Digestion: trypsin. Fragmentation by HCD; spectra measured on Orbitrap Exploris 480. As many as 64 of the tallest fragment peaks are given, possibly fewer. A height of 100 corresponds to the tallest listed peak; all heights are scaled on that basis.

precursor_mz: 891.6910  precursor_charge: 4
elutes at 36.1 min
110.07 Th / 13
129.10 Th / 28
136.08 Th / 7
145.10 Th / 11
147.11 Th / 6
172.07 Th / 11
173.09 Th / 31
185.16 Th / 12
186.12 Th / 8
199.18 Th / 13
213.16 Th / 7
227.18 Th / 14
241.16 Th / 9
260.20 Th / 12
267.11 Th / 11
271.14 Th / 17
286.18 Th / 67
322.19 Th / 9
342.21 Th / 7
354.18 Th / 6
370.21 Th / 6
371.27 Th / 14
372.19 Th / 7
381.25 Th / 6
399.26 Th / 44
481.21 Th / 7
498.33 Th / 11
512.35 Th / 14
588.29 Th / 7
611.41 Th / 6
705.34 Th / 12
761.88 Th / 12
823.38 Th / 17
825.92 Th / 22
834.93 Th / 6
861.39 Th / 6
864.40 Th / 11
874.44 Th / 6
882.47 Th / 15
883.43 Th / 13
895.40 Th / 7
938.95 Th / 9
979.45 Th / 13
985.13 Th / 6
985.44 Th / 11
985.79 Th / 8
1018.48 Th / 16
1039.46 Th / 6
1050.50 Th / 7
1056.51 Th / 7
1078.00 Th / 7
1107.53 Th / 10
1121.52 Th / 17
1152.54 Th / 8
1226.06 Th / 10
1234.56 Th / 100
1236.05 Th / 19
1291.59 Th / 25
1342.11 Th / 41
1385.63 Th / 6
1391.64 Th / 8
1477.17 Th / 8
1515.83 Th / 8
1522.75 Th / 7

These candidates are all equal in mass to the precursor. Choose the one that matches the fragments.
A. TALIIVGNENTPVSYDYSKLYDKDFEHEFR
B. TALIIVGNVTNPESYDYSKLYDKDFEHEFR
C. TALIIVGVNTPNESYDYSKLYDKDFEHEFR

B; TALIIVGNVTNPESYDYSKLYDKDFEHEFR. Matches (b and y ions) = 17 for A, 22 for B and 19 for C.

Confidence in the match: 0.99
Peak annotations: y19++ (1234.56); b3+ (286.18); b4+ (399.26); y21++ (1342.11); b2+ (173.09); y20++ (1291.59); internal VGN (271.14); y17++ (1121.52); y19+++ (823.38); internal LI (227.18); a4+ (371.27); b5+ (512.35); imm(H) (110.07); y7+ (979.45); internal LI-CO (199.18); internal IV-CO (185.16); internal EH (267.11); internal GN (172.07); y6+ (864.40); a2+ (145.10); y8+ (1107.53); y19-NH3++ (1226.06); y14++ (938.95); y2+ (322.19); y24++ (1477.17); y22++ (1391.64); internal IV (213.16); y4+ (588.29); imm(Y) (136.08); internal GNVT (372.19); y16++ (1078.00); y7-H2O++ (481.21); b6+ (611.41); b4-H2O+ (381.25); internal VGNV (370.21); y24+++ (985.13); y20+++ (861.39); y10+ (1385.63)